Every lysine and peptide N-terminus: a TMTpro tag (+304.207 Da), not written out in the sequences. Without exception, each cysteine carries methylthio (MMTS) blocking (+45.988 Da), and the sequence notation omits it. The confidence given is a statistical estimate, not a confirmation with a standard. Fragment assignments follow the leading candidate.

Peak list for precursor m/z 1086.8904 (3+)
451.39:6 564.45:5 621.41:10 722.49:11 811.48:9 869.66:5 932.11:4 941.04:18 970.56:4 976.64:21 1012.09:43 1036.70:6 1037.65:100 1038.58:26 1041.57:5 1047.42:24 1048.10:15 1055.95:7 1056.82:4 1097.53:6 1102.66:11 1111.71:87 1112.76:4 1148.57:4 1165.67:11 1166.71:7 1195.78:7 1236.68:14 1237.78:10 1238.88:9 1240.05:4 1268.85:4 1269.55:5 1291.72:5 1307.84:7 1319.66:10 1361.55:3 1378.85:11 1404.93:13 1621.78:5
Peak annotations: y1 +K at 451.39; y2 +I at 564.45; y3 +G at 621.41; y4 +T at 722.49; y5 +F at 869.66; y7 +PA at 1037.65; y8 +Q at 1165.67; y9 +A at 1236.68; y10 +A at 1307.84; y11 +A at 1378.85; b7 at 970.56; b8 +A at 1041.57; b10 +SY at 1291.72; b14 at 1621.78; b14 2+ at 811.48; b18 2+ at 976.64; b19 2+ +A at 1012.09; b20 2+ +A at 1047.42; b21 2+ +Q at 1111.71; b23 2+ +PA at 1195.78; b25 2+ +FT at 1319.66; b27 2+ +GI at 1404.93; b21-H2O 2+ at 1102.66; y17 2+ or b17 2+ at 941.04; y7 iso1 at 1038.58; y8 iso1 at 1166.71; y9 iso1 at 1237.78
What it could be:
- VVHASGDASYSAGDSGDAAAQPAFTGIK, probability 0.99
Molecular formula: C129[13C]14H222N34[15N]4O48
Theoretical neutral mass: 3257.6450 Da
Mass error: +1.3 ppm
Cleavages seen: 14 of 27
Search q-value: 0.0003
Taxon: Homo sapiens
Precursor neutral mass: 3257.649 Da

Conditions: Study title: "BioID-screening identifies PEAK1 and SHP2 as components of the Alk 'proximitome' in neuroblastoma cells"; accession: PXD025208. Organism of origin: Homo sapiens. Sample details: strain: neuroblastoma cell line expressing inducible ALK-BirA*; material: cells; extract: streptavidin pull-down of biotinylated proteins. Proteolytic enzyme: trypsin. Setup: Orbitrap Fusion Lumos, CID. Fragment m/z values are accurate only to about 0.5.